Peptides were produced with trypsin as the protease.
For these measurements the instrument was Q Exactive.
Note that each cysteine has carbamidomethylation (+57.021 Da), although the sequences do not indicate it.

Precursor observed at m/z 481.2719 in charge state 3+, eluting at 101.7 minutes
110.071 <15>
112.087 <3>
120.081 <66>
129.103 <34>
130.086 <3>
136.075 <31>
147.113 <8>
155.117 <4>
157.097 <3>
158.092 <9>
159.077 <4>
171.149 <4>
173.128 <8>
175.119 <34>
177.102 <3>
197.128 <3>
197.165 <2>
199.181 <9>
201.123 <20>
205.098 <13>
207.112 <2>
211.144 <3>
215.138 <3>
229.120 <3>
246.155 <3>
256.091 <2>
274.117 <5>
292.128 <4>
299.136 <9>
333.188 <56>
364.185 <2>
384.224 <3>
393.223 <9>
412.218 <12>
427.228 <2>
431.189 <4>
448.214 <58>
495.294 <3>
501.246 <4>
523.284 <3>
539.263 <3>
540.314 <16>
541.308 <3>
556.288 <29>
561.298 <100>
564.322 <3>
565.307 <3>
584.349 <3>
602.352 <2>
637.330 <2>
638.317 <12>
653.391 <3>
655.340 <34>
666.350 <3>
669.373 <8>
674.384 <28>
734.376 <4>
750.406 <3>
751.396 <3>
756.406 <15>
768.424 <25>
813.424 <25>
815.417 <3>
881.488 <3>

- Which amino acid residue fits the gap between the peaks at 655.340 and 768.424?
  Peak-to-peak difference 113.084; matches leucine or isoleucine (L/I), residue mass 113.084.

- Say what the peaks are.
  y1 +R 175.12, y2 +A 246.16, y3 +S 333.19, y4 +D 448.21, y5 +I 561.30, y6 +L 674.38, b2 +DI 229.12, b6 655.34, b7 +L 768.42, y1-NH3 158.09, y4-NH3 431.19, b5-H2O 523.28, b6-H2O 637.33, b6-NH3 638.32, b7-H2O 750.41, b7-NH3 751.40, a2 201.12, internal-SA 159.08, internal-PSN 299.14, internal-PSNL 412.22, internal-KPSN 427.23, imm(R-NH3) 112.09

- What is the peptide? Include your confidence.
  DIKPSNLLIDSAR
Match confidence: 99%

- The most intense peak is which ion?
  m/z 561.298 is y5: the last 5 residues (IDSAR), charge 1+.

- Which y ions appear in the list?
  y1, y2, y3, y4, y5 and y6.

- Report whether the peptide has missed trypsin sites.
  No.